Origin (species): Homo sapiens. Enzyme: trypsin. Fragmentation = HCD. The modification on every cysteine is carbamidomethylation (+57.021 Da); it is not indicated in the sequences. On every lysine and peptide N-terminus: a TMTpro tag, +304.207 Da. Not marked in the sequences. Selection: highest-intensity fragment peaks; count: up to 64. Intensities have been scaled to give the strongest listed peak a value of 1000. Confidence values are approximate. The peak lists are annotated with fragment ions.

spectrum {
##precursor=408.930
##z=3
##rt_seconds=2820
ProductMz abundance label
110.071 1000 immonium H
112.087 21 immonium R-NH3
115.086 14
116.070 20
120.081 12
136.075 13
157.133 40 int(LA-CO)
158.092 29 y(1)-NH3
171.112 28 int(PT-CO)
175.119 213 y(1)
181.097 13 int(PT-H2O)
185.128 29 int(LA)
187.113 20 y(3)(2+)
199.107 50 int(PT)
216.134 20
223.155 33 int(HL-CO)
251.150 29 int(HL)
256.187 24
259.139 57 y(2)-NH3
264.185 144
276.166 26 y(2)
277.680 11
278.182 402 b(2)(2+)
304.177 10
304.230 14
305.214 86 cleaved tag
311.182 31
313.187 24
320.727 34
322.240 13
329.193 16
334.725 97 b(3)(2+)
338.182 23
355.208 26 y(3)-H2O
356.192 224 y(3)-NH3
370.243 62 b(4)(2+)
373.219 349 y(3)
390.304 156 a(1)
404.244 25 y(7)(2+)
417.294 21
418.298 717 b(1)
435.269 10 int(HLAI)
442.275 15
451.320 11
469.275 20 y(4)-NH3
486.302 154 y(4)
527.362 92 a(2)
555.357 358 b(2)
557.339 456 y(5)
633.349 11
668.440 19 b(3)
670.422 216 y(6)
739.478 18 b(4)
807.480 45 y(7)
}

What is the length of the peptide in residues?
A total of 8 residues.

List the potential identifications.
LHLAIPTR
Certainty: 0.99

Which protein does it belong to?
GTP-binding protein 4 (GTPBP4, Q9BZE4), residues 360 to 367.

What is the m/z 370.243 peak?
You are looking at b(4)(2+) at m/z 370.243, which corresponds to the first 4 residues (LHLA), charge 2+.